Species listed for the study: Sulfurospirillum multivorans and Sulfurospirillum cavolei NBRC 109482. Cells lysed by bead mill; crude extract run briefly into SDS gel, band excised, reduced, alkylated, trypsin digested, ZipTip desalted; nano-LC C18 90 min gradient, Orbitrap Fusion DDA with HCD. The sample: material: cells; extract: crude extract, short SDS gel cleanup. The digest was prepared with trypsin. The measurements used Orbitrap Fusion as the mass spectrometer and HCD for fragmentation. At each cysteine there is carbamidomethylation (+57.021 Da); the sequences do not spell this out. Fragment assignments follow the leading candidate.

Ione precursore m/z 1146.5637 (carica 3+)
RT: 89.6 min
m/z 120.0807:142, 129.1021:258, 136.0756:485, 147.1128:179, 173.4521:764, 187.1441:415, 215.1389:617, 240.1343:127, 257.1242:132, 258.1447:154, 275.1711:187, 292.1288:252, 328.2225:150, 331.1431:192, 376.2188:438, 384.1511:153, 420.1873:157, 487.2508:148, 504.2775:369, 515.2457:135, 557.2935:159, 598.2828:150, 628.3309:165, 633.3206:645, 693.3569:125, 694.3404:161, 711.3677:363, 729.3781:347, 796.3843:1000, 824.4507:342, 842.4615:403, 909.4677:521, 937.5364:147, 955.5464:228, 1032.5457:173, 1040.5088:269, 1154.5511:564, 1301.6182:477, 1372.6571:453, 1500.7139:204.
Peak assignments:
| m/z | ion |
|---|---|
| 147.1128 | y1 +K |
| 275.1711 | y2 +Q |
| 376.2188 | y3 +T |
| 504.2775 | y4 +Q |
| 633.3206 | y5 +E |
| 796.3843 | y6 +Y |
| 909.4677 | y7 +L |
| 1040.5088 | y8 +M |
| 1154.5511 | y9 +N |
| 1301.6182 | y10 +F |
| 1372.6571 | y11 +A |
| 1500.7139 | y12 +Q |
| 215.1389 | b2 +TL |
| 328.2225 | b3 +I |
| 557.2935 | b5 +ND |
| 729.3781 | b7 +TA |
| 842.4615 | b8 +L |
| 955.5464 | b9 +L |
| 129.1021 | y1-H2O |
| 258.1447 | y2-NH3 |
| 487.2508 | y4-NH3 |
| 711.3677 | b7-H2O |
| 824.4507 | b8-H2O |
| 937.5364 | b9-H2O |
| 187.1441 | a2 |
| 257.1242 | internal QQ |
| 292.1288 | internal QY |
| 420.1873 | internal QQY |
| 120.0807 | imm F |
| 136.0756 | imm Y |
Peptide: TLINDTALLQQYQTNGYQAFNMLYEQTQK
Estimated probability: 0.99
Modifications: none | Share of listed intensity explained: 83% | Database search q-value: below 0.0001 | Protein match: Glycosyltransferase (SMUL_2494, A0AA86ANQ8) | Precursor neutral mass: 3436.669 Da | Order not fixed by the main ion series: T1-L2, N4-D5, T6-A7, Q10-Y17